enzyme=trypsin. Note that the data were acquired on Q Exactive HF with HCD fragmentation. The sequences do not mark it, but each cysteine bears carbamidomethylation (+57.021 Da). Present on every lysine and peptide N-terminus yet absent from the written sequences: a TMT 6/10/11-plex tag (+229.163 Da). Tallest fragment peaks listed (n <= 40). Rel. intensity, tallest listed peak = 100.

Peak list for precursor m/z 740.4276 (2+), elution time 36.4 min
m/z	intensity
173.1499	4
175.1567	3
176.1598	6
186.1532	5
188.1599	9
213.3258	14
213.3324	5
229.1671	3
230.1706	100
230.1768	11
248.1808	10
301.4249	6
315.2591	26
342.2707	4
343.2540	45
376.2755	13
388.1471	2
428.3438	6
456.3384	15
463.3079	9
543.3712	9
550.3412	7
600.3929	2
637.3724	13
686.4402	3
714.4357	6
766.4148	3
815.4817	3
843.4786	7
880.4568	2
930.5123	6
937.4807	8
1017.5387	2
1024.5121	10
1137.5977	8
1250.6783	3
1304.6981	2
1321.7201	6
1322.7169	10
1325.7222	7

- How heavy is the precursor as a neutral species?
  That works out to 1478.841 Da: (m/z − 1.00728) × 2.

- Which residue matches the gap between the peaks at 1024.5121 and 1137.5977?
  A difference of 113.0856 is observed; it matches leucine or isoleucine (L/I), residue mass 113.0841.

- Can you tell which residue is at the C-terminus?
  That is lysine (K).

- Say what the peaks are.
  cleaved tag (230.1706) | a1 (315.2591) | b1 (343.2540) | y1 (376.2755) | SGNE internal (388.1471) | a2 (428.3438) | b2 (456.3384) | y2 (463.3079) | b3 (543.3712) | y3 (550.3412) | b4 (600.3929) | y4 (637.3724) | a5 (686.4402) | b5 (714.4357) | y5 (766.4148) | a6 (815.4817) | b6 (843.4786) | y6 (880.4568) | b7 (930.5123) | y7 (937.4807) | b8 (1017.5387) | y8 (1024.5121) | y9 (1137.5977)

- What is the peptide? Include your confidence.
    LLSGNESSSK [high, 99%]